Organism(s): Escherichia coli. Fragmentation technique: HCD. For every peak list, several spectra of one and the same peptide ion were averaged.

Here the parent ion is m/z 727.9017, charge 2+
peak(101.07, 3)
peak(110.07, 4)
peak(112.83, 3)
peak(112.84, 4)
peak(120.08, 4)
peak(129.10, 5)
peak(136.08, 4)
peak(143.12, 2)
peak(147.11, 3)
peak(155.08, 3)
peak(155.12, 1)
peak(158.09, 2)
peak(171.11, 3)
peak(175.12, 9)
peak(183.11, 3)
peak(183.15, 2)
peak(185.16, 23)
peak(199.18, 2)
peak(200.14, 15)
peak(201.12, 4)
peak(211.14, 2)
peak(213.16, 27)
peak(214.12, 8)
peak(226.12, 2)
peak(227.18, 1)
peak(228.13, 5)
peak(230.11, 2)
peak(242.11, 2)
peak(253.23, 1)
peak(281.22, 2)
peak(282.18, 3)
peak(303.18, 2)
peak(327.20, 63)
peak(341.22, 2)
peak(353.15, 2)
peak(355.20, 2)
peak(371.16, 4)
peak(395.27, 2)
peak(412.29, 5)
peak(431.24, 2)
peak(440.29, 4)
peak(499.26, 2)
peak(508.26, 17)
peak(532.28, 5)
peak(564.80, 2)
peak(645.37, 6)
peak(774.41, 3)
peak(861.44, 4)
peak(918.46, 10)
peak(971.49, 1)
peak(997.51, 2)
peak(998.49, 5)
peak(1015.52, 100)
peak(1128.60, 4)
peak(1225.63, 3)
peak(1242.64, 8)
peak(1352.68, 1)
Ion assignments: y1 +R = 175.12, y2 +Q = 303.18, y3 +Q = 431.24, y4 +T = 532.28, y5 +I = 645.37, y6 +E = 774.41, y7 +S = 861.44, y8 +G = 918.46, y9 +P = 1015.52, y9++ = 508.26, y10 +L = 1128.60, y10++ = 564.80, y11 +N = 1242.64, b2 +IV = 213.16, b3 +N = 327.20, b4 +L = 440.29, y1-NH3 = 158.09, y9-H2O = 997.51, y9-NH3 = 998.49, y9-H2O++ = 499.26, a2 = 185.16, a4 = 412.29, PG internal = 155.08, LP-CO internal = 183.15, NL-CO internal = 200.14, LP internal = 211.14, VN internal = 214.12, NL internal = 228.13, TQ internal = 230.11, PGS internal = 242.11, LPGS internal = 355.20, PGSE internal = 371.16, Imm-Q = 101.07
Top candidate: IVNLPGSEITQQR (prob. 99%)
PTMs: none
Formula: C62H107N19O21
Calculated monoisotopic mass: 1453.7889 Da
Intensity explained: 86%
Protein's organism: Escherichia coli
Order not fixed by the main ion series: I1-V2